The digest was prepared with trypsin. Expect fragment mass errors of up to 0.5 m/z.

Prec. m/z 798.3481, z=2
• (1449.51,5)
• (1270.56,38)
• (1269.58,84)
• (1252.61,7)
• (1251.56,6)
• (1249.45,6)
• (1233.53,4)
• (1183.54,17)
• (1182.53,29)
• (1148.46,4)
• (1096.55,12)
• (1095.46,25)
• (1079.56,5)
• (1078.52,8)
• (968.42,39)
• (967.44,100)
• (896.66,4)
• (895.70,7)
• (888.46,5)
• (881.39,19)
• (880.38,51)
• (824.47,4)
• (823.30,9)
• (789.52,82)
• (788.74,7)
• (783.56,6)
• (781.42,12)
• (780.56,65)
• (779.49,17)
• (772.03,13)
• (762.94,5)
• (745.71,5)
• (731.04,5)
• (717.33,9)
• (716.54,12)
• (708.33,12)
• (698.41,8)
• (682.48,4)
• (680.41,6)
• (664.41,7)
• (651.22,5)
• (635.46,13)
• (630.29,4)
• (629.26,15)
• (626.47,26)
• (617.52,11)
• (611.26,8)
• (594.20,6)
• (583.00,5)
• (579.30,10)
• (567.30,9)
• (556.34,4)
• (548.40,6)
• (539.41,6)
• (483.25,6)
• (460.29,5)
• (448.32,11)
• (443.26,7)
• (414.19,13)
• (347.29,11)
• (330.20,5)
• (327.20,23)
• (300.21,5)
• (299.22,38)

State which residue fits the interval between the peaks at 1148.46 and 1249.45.
It works out to 100.99, which fits threonine (T) (residue mass 101.05).

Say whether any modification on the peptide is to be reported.
Negative.

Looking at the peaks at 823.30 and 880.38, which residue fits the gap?
The two peaks differ by 57.08; this matches glycine (G), residue mass 57.02.

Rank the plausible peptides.
YYSSQSGDEMTSLK
How sure: confident
Close rivals: none found

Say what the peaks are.
347.29 [y3], 448.32 [y4], 579.30 [y5], 708.33 [y6], 823.30 [y7], 880.38 [y8], 967.44 [y9], 1095.46 [y10], 548.40 [y10++], 1182.53 [y11], 1269.58 [y12], 635.46 [y12++], 327.20 [b2], 414.19 [b3], 629.26 [b5], 888.46 [b8], 1148.46 [b10], 1249.45 [b11], 1449.51 [b13], 330.20 [y3-NH3], 1078.52 [y10-NH3], 1251.56 [y12-H2O], 1252.61 [y12-NH3], 626.47 [y12-H2O++], 483.25 [b4-H2O], 611.26 [b5-H2O], 698.41 [b6-H2O], 299.22 [a2], 789.52 [prec-H2O++], 630.29 [b5 M+1], 824.47 [y7 M+1], 881.39 [y8 M+1], 968.42 [y9 M+1], 1079.56 [y10-NH3 M+1], 1096.55 [y10 M+1], 1183.54 [y11 M+1], 1270.56 [y12 M+1]

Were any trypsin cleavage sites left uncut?
Missed cleavages: none.